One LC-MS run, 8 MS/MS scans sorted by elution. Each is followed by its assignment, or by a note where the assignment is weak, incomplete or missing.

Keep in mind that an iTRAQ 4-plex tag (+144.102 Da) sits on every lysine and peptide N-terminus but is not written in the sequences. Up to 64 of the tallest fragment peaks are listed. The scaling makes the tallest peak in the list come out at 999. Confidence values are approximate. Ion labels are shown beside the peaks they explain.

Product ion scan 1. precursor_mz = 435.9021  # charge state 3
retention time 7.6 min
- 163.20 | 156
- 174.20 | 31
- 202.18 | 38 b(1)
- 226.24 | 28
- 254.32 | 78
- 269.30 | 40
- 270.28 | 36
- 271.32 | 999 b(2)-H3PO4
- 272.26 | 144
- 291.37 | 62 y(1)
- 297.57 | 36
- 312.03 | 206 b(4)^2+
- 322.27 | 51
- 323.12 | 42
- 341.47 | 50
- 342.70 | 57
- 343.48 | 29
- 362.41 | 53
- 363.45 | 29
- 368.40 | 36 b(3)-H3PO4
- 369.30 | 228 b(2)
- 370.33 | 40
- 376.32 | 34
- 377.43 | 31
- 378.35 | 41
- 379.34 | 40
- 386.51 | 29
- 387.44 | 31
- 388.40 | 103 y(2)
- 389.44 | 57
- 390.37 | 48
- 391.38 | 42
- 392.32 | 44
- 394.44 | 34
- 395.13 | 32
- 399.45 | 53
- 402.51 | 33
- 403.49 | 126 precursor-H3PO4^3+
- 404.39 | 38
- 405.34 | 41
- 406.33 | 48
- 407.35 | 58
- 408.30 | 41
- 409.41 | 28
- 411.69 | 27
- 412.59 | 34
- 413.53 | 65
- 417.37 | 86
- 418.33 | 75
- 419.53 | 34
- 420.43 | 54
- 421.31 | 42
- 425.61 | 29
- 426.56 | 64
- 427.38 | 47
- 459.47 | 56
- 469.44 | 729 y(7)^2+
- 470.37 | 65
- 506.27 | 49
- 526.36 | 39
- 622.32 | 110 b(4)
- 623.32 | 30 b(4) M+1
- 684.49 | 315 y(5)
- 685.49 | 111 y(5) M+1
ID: GS(ph)PRPQAPK (confidence 55%)
Neutral mass: 1304.684 Da

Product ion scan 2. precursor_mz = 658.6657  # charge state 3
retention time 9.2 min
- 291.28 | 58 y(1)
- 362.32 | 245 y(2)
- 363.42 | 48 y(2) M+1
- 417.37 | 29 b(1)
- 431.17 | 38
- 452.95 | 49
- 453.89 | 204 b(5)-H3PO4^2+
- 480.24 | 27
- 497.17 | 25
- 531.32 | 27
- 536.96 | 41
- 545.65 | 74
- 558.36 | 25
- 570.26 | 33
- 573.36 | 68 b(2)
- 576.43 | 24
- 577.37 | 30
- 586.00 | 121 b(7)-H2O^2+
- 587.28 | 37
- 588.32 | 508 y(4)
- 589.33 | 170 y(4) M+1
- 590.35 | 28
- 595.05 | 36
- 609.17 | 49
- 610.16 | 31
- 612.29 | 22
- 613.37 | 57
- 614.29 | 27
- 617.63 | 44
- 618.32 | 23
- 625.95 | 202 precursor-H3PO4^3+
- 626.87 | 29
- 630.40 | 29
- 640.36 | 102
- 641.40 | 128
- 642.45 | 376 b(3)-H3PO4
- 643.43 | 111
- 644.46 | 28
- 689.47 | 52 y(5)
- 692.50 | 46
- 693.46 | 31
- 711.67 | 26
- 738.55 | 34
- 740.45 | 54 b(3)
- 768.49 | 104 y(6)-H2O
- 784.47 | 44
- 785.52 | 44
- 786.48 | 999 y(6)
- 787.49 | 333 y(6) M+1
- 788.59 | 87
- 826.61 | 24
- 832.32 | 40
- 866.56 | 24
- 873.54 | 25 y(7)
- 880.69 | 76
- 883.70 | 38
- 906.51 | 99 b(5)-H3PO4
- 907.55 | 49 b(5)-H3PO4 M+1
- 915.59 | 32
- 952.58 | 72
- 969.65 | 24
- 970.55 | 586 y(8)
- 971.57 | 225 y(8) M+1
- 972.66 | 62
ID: KRS(ph)PS(ph)PSPTPEAK (confidence 95%)
Precursor mass error: +0.1 ppm | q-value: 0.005 | Species: Homo sapiens | Neutral mass: 1972.975 Da | Order not fixed by the main ion series: P4-S5, P10-E11

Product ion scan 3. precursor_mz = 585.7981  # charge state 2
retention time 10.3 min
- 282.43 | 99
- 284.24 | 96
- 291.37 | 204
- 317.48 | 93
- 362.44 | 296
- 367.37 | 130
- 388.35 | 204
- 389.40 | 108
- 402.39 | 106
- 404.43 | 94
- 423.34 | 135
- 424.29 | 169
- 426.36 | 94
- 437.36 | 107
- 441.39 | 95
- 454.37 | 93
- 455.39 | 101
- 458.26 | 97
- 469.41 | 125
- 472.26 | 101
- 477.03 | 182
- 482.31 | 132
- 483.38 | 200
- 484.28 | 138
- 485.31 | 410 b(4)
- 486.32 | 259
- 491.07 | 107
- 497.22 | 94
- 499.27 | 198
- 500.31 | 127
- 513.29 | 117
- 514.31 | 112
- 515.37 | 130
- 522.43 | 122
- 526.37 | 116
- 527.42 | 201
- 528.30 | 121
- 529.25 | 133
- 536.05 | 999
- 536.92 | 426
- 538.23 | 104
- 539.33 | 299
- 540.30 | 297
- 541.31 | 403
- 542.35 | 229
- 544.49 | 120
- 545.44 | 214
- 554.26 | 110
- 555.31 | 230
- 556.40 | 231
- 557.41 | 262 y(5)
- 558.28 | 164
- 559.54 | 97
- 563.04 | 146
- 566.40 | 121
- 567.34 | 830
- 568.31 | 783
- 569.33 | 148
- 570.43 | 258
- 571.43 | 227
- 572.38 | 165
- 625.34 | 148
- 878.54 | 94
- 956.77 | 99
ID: DPAGEAVDPR (confidence 25%)
Neutral mass: 1169.582 Da

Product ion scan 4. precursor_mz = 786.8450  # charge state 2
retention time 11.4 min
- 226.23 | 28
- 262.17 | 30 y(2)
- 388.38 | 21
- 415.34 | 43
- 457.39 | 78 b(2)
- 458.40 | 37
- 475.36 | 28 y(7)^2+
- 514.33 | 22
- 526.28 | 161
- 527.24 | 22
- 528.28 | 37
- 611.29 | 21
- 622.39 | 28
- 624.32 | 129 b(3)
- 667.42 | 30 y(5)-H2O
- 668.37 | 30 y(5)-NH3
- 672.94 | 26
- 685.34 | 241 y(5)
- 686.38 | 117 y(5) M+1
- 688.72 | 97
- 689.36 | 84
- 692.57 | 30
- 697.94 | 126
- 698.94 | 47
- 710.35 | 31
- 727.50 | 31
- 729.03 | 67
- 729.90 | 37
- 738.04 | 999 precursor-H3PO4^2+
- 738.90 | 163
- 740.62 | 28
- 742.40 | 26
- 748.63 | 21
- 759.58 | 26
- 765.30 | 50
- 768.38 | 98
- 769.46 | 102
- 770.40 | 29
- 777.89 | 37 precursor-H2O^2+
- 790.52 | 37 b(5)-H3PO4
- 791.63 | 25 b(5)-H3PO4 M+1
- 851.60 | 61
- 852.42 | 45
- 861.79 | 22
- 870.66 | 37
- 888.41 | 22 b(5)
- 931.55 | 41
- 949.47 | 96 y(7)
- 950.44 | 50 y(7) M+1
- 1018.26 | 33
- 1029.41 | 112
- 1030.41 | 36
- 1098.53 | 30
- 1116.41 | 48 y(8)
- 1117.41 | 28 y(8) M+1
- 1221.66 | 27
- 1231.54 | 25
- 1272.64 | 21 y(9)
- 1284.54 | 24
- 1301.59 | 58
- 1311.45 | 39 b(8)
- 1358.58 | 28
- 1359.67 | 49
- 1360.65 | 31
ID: RRS(ph)PS(ph)PYYSR (confidence 55%); RRS(ph)PSPYY(ph)SR (confidence 15%); RRS(ph)PSPY(ph)YSR (confidence 10%)
The fragments leave the site open.
Neutral mass: 1571.675 Da

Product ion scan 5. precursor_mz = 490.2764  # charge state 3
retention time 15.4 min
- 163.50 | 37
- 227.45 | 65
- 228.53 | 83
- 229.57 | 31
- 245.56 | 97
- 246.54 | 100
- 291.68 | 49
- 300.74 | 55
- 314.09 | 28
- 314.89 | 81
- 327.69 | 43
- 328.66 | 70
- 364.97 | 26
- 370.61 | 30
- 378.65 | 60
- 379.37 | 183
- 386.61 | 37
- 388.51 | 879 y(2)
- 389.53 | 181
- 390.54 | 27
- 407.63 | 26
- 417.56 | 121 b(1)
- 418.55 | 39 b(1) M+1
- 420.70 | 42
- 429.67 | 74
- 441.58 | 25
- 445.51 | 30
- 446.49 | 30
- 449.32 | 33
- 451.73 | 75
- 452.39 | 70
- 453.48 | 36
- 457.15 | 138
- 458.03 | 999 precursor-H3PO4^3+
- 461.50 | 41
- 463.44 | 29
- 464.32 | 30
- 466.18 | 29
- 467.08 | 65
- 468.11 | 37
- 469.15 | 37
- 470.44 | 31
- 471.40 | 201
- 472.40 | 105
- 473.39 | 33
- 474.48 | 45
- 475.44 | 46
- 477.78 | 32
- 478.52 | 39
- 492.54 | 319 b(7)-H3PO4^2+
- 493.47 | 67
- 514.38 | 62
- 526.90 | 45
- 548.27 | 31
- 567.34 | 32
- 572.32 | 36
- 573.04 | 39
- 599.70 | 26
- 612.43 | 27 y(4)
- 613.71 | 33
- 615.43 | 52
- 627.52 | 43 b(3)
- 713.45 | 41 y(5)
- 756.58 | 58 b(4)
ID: KPIETGS(ph)PK (confidence 90%); KPIET(ph)GSPK (confidence 5%)
The fragments leave the site open.
Precursor mass error: +0.7 ppm | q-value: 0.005 | Species: Homo sapiens | Neutral mass: 1467.807 Da | Order not fixed by the main ion series: P2-I3, G6-S7, P8-K9

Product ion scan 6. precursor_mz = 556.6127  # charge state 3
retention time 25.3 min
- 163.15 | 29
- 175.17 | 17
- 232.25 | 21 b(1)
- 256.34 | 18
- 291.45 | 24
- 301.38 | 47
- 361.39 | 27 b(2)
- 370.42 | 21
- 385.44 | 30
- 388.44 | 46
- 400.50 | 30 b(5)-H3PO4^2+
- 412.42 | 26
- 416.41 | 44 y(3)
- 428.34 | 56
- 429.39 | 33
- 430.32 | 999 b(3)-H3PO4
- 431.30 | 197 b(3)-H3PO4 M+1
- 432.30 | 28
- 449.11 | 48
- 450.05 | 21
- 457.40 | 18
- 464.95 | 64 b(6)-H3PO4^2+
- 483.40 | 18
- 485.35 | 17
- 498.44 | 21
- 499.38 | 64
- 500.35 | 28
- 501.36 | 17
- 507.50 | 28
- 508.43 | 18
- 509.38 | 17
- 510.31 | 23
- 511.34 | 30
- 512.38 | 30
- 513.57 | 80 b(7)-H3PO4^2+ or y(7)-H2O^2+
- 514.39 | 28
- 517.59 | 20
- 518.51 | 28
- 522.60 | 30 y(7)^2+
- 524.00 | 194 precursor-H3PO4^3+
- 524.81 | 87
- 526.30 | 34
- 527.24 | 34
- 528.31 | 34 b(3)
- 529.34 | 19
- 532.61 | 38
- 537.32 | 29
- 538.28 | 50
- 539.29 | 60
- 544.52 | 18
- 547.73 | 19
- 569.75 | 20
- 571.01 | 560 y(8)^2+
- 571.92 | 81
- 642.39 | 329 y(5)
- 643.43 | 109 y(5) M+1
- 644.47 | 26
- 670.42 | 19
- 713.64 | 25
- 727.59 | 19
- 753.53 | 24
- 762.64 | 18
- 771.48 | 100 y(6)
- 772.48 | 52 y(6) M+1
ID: SES(ph)PKEPEQLR (confidence 90%); S(ph)ESPKEPEQLR (confidence 5%)
The fragments leave the site open.
Precursor mass error: -0.5 ppm | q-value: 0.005 | Neutral mass: 1666.816 Da | Order not fixed by the main ion series: P7-E8, Q9-R11

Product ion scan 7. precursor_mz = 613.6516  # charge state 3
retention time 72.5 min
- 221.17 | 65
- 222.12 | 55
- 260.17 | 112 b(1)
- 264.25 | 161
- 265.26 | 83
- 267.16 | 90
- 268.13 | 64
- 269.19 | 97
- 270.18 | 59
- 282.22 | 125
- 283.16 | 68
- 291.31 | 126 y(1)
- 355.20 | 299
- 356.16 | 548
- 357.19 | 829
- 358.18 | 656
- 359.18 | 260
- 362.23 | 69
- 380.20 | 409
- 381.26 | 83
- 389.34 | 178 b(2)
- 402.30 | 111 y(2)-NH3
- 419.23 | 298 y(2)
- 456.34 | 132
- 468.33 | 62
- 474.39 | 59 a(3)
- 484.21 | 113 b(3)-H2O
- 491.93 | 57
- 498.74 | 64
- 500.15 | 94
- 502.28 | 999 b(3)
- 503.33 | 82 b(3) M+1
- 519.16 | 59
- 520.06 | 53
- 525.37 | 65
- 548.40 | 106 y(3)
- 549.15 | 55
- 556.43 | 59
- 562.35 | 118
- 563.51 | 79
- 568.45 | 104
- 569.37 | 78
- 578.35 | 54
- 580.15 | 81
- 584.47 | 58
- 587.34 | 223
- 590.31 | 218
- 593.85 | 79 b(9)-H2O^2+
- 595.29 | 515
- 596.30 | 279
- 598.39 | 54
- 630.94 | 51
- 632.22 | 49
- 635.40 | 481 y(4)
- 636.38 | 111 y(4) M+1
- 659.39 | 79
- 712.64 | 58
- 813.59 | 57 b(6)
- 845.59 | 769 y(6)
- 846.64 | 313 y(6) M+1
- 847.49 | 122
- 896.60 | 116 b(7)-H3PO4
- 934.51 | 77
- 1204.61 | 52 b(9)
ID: DEILPTT(ph)PISEQK (confidence 90%); DEILPT(ph)TPISEQK (confidence 5%)
The fragments leave the site open.
Precursor mass error: +0.6 ppm | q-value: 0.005 | Species: Homo sapiens | Neutral mass: 1837.933 Da | Order not fixed by the main ion series: L4-T6, P8-I9

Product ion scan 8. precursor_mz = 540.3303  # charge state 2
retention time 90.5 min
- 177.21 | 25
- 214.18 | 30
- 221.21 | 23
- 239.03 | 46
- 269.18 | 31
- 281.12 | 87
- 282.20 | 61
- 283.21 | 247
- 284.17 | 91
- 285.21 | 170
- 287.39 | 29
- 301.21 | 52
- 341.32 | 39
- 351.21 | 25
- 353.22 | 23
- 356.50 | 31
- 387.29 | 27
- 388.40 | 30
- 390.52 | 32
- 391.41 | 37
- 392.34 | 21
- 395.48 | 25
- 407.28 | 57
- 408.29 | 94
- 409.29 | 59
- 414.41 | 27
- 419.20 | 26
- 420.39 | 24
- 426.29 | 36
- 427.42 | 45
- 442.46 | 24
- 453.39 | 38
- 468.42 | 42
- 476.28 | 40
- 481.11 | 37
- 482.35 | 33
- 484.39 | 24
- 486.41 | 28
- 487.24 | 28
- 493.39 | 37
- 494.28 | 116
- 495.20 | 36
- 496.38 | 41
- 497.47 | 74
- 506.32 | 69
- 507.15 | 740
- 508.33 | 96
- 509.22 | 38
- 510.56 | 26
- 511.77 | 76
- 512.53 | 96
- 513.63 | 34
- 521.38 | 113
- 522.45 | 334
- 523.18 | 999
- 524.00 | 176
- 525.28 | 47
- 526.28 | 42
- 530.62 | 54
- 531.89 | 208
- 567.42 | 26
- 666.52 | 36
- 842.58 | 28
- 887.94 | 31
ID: unassigned
Neutral mass: 1078.646 Da

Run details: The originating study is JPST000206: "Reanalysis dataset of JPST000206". The sample analysed here came from Homo sapiens. Quantitative phosphoproteomics comparing a metastatic clone of the colorectal cancer cell line HCT116 with its non-metastatic parent clone. Experimental condition: strain: HCT116; material: cells; extract: IMAC phosphopeptide enrichment; itraq mix: metastatic clone (116, 117) and non-metastatic parent clone (114, 115). Digested with trypsin. Which instrument? LTQ Orbitrap Velos. Expect fragment mass errors of up to 0.5 m/z.